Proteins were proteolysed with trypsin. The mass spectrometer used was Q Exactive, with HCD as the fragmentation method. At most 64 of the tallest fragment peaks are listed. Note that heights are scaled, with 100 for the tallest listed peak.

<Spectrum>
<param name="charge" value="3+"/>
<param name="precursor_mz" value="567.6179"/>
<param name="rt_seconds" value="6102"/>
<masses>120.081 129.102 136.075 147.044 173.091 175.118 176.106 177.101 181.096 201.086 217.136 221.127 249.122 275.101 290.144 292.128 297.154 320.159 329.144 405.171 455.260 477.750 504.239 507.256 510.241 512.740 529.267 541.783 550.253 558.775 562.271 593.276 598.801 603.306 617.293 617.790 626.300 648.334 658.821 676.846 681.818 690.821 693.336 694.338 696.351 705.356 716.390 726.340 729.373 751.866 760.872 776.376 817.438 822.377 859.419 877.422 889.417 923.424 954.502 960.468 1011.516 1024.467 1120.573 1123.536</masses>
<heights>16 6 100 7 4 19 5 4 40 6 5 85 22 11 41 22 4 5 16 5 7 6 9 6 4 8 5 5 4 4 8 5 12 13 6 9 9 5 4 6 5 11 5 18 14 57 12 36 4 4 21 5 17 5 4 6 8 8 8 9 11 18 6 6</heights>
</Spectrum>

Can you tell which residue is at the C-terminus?
Arginine, symbol R.

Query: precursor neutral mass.
The calculation (m/z − 1.00728) × 3 returns 1699.832 Da.

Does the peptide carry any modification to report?
Nope.

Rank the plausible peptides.
YQGGVNAGHTIVVDDR, probability 99%

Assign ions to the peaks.
imm. Y 136.075 | y1 175.118 | b2-NH3 275.101 | y2 290.144 | b2 292.128 | y3 405.171 | y8++ 477.750 | y4 504.239 | y10++ 541.783 | y11++ 598.801 | y5 603.306 | y12++ 648.334 | y13++ 676.846 | y14-H2O++ 696.351 | y14++ 705.356 | y6 716.390 | y15-NH3++ 760.872 | y7 817.438 | y8 954.502 | y9 1011.516
Likely also present: TFAEQVTTEEM[Oxidation]NKR, 3+, precursor 567.27. Ions: b2 249.122 | b3 320.159 | y6 822.377 | y7 923.424 | y8 1024.467 | y9 1123.536